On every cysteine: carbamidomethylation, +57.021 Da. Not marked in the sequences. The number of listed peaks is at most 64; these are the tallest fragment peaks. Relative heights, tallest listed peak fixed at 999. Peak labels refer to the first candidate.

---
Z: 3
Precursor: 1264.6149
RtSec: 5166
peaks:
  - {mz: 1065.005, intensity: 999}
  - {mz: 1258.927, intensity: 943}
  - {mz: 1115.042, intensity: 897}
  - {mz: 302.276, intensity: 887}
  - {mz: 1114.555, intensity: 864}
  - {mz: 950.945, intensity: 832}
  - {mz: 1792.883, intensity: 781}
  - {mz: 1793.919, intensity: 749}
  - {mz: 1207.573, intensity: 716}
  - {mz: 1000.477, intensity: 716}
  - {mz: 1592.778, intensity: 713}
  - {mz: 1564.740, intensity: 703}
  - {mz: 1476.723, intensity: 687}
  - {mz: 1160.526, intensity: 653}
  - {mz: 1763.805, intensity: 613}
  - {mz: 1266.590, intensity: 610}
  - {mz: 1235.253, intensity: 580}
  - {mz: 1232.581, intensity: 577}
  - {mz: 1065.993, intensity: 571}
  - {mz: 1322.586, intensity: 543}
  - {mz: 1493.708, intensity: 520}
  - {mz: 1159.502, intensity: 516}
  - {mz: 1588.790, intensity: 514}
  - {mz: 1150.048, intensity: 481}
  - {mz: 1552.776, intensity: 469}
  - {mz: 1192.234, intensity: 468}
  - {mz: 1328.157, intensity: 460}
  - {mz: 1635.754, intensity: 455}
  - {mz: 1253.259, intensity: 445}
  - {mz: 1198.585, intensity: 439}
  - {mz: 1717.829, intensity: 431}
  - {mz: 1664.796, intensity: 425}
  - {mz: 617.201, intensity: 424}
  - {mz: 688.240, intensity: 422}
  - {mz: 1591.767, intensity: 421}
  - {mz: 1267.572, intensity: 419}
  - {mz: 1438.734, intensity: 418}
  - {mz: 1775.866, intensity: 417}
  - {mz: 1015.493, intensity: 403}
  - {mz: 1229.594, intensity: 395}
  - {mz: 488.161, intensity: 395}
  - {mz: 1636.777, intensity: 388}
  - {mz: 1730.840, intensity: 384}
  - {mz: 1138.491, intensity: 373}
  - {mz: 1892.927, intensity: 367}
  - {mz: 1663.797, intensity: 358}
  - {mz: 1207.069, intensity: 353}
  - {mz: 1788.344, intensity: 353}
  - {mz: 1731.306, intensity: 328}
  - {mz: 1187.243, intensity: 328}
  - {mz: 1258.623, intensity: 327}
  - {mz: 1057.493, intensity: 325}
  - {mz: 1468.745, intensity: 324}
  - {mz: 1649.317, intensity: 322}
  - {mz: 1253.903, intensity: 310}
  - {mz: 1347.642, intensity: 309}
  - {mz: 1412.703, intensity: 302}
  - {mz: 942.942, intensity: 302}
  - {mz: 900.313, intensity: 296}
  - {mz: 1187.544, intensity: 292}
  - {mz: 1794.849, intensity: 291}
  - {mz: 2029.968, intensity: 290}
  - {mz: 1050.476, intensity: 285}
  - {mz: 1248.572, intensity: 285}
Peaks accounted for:
  488.161 b4+
  617.201 b5+
  688.240 b6+
  900.313 b8-H2O+
  950.945 b16++
  1000.477 b17++
  1065.005 b18++
  1114.555 b19++
  1138.491 y10+
  1150.048 b20++
  1159.502 b10+
  1198.585 b21-NH3++
  1207.069 b21++
  1207.573 b21++ 13C
  1248.572 y11-H2O+
  1258.623 p-H2O+++
  1258.927 p-NH3+++
  1266.590 y11+
  1322.586 b11+
  1347.642 b24-NH3++
  1412.703 b25++
  1476.723 b26++
  1493.708 y13+
  1552.776 y27++
  1564.740 y14+
  1591.767 b28++
  1635.754 b14+
  1663.797 y15+
  1664.796 y15+ 13C
  1763.805 b15+
  1775.866 y16-NH3+
  1792.883 y16+
Sequence: NEDEEATEKLYTLVQHVEVANIKGLQTENYDQA (99%)
Modified residues: none; Elemental formula: C163H255N43O61; Error: +1.5 ppm; Share of listed intensity explained: 54%; Bond coverage: 18 of 32; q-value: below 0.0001; Protein's organism: Ectocarpus siliculosus; Order taken from the database: N1-E4, T7-L10, T12-V14, G24-L25, T27-E28, N29-A33

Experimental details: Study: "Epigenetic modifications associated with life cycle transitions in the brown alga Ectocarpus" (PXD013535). The sample derives from Ectocarpus siliculosus. Sample conditions: strain: Ec32; material: histones from isolated nuclei; extract: acid-extracted histones, SDS-PAGE gel band, protease digest. The digest was prepared with trypsin. Measured on Q Exactive HF-X (HCD).